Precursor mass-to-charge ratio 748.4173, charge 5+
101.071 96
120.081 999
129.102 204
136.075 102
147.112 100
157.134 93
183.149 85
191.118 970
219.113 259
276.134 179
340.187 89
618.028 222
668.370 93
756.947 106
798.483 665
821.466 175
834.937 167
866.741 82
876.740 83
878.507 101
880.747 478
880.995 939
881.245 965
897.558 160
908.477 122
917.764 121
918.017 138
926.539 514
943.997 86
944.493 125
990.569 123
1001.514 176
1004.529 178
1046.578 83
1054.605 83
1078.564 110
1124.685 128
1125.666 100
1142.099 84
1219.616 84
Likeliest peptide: AFGMEVLRESVKSPVQGAPLEFQLNLVPVRDALK - 0.90
Mods: none
Molecular formula: C169H277N45O48S
Calculated mass: 3737.0338 Da
Precursor error: +4.4 ppm
Share of listed intensity explained: 58%
Bonds covered: 13 of 33
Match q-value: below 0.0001
Neutral mass: 3737.050 Da
Peak annotations: 147.112 [y1], 798.483 [y7], 897.558 [y8], 1124.685 [y10], 756.947 [y13++], 821.466 [y14++], 926.539 [y16++], 618.028 [y16+++], 990.569 [y18++], 1054.605 [y19++], 219.113 [b2], 276.134 [b3], 1219.616 [b11], 908.477 [b17++], 943.997 [b18++], 129.102 [y1-H2O], 918.017 [y16-NH3++], 191.118 [a2], 340.187 [internal PLE], 101.071 [immonium Q], 120.081 [immonium F], 944.493 [b18++ 13C]

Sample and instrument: Organism of origin: Akkermansia muciniphila ATCC BAA-835. Recorded for this sample: strain: MucT (ATCC BAA-835); material: cells; medium: basal medium; treatment: vehicle control; time: 21 h. Proteolysis: trypsin. Spectra were recorded on Orbitrap Exploris 480 using HCD fragmentation.